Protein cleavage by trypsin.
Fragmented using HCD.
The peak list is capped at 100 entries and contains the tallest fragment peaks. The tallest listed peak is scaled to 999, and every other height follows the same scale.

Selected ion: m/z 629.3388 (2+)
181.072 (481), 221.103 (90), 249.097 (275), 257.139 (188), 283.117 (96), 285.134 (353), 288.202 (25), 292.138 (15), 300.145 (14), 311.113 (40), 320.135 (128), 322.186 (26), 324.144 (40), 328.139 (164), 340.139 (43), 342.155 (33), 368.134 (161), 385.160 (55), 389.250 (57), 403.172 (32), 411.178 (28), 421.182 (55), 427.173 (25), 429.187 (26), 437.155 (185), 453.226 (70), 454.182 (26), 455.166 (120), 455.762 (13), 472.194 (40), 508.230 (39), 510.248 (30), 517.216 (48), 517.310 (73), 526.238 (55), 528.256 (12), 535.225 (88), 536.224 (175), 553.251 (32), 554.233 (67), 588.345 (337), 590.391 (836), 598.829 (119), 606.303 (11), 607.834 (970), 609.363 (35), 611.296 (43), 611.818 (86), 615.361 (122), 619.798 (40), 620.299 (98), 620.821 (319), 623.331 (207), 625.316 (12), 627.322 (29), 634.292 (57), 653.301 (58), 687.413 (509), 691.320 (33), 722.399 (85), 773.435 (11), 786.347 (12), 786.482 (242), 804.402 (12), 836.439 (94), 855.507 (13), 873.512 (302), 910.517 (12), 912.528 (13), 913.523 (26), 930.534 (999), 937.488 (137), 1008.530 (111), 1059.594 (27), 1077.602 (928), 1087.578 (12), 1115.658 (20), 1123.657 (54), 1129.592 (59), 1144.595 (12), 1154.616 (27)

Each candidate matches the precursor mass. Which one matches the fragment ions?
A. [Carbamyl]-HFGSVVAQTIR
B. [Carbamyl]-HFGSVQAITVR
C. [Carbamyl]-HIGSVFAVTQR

Final answer: A, [Carbamyl]-HFGSVVAQTIR. Matched b and y ions: 13 for A, 9 for B and 2 for C.

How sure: 99%
Identified fragments:
mz,ion
288.20,y2 +IR
389.25,y3 +T
517.31,y4 +Q
588.35,y5 +A
687.41,y6 +V
786.48,y7 +V
873.51,y8 +S
930.53,y9 +G
1077.60,y10 +F
181.07,b1 +[Carbamyl]-H
328.14,b2 +F
385.16,b3 +G
472.19,b4 +S
855.51,y8-H2O
912.53,y9-H2O
1059.59,y10-H2O
454.18,b4-H2O
553.25,b5-H2O
300.15,a2
620.82,prec-NH3^2+